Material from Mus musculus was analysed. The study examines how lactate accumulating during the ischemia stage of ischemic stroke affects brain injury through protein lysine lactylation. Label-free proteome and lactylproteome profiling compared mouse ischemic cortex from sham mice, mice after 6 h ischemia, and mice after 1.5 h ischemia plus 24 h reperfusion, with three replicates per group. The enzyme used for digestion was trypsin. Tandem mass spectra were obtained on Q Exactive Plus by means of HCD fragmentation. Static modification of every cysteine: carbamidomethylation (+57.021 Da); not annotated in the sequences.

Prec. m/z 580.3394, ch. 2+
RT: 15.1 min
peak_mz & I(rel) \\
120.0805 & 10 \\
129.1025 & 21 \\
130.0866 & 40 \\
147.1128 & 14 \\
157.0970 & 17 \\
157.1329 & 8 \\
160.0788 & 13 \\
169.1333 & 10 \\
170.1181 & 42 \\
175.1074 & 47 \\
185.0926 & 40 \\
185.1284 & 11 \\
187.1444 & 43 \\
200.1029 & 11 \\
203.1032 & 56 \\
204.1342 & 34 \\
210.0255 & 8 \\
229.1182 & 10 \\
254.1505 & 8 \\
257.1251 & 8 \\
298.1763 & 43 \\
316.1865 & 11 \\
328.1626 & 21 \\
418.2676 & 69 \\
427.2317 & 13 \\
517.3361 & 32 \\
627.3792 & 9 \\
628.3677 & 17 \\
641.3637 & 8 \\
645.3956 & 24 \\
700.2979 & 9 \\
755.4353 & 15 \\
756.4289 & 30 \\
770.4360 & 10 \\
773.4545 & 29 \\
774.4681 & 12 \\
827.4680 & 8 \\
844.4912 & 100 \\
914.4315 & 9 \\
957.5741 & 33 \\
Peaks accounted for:
m/z 129.10: y1-H2O
m/z 130.09: y1-NH3
m/z 147.11: y1
m/z 157.13: internal IA-CO
m/z 175.11: a2
m/z 185.09: b2-H2O
m/z 185.13: internal IA
m/z 200.10: internal AQ
m/z 203.10: b2
m/z 204.13: y2
m/z 257.13: internal QQ
m/z 298.18: b3-H2O
m/z 316.19: b3
m/z 328.16: internal AQQ
m/z 418.27: y3
m/z 427.23: internal AQQV
m/z 517.34: y4
m/z 628.37: y5-NH3
m/z 645.40: y5
m/z 756.43: y6-NH3
m/z 773.45: y6
m/z 827.47: y7-NH3
m/z 844.49: y7
m/z 957.57: y8
Candidates, best first:
* TTIAQQVK(+86.04)GK - probable
PTMs: hydroxyisobutyrylation on K8; Molecular formula: C50H90N14O17; Taxon: Mus musculus; Observed mass: 1158.664 Da